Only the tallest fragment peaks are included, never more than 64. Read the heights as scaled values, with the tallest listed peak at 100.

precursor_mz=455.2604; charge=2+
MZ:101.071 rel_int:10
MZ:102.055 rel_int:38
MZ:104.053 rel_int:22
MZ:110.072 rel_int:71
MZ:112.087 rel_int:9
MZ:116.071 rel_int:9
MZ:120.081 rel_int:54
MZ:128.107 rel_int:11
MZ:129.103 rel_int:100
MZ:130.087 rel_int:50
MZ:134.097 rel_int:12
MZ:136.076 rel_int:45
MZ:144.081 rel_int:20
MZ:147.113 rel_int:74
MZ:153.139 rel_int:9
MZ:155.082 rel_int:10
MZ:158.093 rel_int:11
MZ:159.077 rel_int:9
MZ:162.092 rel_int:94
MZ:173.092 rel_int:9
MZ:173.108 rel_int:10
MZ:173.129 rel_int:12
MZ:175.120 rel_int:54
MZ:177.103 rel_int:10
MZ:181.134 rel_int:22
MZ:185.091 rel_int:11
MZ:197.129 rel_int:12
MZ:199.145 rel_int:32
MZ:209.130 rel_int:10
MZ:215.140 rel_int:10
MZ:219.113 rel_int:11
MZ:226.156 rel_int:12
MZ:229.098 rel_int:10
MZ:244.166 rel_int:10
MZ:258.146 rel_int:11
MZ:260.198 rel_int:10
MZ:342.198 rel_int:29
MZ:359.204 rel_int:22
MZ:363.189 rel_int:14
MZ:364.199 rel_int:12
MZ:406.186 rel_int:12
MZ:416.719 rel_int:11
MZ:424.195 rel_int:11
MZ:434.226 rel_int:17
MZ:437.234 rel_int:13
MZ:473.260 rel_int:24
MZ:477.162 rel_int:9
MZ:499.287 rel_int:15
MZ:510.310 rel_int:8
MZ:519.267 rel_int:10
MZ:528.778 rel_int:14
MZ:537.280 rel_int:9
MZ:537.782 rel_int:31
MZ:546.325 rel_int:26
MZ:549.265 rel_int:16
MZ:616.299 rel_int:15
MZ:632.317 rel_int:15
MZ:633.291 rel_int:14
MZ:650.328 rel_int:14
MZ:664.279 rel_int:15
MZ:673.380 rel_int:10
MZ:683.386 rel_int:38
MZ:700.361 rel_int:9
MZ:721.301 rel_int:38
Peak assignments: y1-18 (129.103) | y1 (147.113) | immonium H (110.072) | y1-17 (130.087) | y6 (683.386) | a2 (199.145) | y6^2 (342.198) | y5 (546.325) | b6-18 (632.317) | b6 (650.328) | b3 (364.199) | HANT internal (424.195) | b2-18 (209.130) | y2 (260.198)
Proposed sequence: [Acetyl]-ALHANTIK [80%]
Measured neutral mass: 908.506 Da

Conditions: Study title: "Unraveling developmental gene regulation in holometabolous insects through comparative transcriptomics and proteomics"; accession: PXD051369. Biological source: Bombyx mori. Digestion: trypsin. Instrument: Orbitrap Exploris 480, HCD.